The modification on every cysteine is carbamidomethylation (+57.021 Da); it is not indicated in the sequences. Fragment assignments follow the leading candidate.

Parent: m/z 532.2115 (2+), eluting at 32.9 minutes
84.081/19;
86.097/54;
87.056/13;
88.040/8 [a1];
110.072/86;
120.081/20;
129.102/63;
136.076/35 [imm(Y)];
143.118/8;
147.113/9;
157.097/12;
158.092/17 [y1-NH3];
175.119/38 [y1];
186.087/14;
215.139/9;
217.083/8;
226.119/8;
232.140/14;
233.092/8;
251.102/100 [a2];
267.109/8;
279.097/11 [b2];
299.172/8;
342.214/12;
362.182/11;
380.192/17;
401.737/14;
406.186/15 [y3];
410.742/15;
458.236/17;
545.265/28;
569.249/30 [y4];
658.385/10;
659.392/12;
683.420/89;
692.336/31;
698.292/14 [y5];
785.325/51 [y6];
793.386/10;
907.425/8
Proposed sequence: DYSEYACR
Confidence: confident, 99%
Competing matches: none
Elemental formula: C44H62N12O17S
Theoretical neutral mass: 1062.4077 Da
Backbone bonds with an ion: 5 of 7
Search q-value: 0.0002
Neutral mass: 1062.408 Da
Order taken from the database: D1-Y2, A6-C7
Probably co-isolated: GVNTFSPEGR (2+, m/z 532.26): b2 157.097, y2 232.140, y4 458.236, y5 545.265, y6 692.336, y7 793.386, y8 907.425

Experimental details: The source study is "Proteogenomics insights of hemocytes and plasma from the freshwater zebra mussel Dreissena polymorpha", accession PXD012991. Species sampled: Dreissena polymorpha. Protein cleavage by trypsin. Instrument of acquisition: Q Exactive.